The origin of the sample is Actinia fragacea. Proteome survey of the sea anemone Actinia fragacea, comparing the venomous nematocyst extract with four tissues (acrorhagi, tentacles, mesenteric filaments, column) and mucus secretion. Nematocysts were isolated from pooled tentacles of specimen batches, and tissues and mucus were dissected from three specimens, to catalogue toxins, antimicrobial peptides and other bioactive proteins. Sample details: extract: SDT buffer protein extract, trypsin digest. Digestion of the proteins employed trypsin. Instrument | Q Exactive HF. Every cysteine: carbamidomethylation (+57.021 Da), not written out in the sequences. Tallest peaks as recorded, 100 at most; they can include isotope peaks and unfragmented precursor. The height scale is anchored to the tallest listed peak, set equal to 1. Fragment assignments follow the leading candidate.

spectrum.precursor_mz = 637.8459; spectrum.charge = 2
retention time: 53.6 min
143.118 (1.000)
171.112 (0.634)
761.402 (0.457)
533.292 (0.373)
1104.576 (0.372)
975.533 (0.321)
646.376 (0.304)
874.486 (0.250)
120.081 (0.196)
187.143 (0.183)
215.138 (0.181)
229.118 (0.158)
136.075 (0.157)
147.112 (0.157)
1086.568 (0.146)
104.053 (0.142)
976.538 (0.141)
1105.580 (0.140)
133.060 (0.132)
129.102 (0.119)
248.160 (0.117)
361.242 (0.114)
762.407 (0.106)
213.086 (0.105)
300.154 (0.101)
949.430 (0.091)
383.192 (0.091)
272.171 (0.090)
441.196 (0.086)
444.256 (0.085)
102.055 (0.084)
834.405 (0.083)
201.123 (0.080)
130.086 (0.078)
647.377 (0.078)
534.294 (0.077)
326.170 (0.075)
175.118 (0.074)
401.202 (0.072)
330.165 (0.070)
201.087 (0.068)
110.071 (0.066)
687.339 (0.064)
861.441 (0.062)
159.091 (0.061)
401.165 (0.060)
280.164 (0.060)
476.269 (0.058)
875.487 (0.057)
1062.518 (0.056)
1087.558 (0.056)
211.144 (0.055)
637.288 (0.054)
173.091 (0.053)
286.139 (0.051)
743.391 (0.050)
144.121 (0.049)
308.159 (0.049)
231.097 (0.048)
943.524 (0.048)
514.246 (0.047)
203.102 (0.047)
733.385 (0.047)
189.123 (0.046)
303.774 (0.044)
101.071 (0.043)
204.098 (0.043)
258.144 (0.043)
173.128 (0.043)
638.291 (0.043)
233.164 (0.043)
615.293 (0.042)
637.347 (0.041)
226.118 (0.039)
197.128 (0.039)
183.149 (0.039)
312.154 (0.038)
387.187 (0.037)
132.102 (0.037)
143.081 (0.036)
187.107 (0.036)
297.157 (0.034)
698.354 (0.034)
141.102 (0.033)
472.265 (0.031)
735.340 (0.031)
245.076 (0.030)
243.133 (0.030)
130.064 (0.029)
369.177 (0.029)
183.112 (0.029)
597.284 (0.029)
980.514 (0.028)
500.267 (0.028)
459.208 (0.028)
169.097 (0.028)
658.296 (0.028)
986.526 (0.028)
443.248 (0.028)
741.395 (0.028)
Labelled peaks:
143.118 → a2
171.112 → b2
761.402 → y7
533.292 → y5
1104.576 → y10
975.533 → y9
646.376 → y6
874.486 → y8
187.143 → TL-CO internal
215.138 → TL internal
229.118 → VE internal
147.112 → y1
1086.568 → y10-H2O
976.538 → y9 M+1
1105.580 → y10 M+1
129.102 → y1-H2O
248.160 → y2
361.242 → y3
762.407 → y7 M+1
213.086 → ET-H2O internal
300.154 → b3
383.192 → b4-H2O
102.055 → imm(E)
201.123 → VE-CO internal
130.086 → y1-NH3
647.377 → y6 M+1
534.294 → y5 M+1
401.202 → b4
330.165 → VET internal
401.165 → DIGD internal
476.269 → y4
875.487 → y8 M+1
1087.558 → y10-NH3
286.139 → DIG internal
743.391 → y7-H2O
144.121 → a2 M+1
231.097 → ET internal
203.102 → ET-CO internal
197.128 → TL-H2O internal
312.154 → VET-H2O internal
387.187 → GDLT internal
459.208 → ETLD internal
443.248 → VETL internal
Best candidate: AVETLDIGDLTK (0.99)
Calculated mass: 1273.6765 Da | Precursor mass error: +0.5 ppm | Backbone bonds with an ion: 10 of 11 | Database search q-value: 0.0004 | From protein: Lipoxygenase homology domain-containing protein 1-like (LOC116308302, A0A6P8J4E4) | Observed mass: 1273.677 Da | Termini: one end was not made by the enzyme | Order not fixed by the main ion series: A1-V2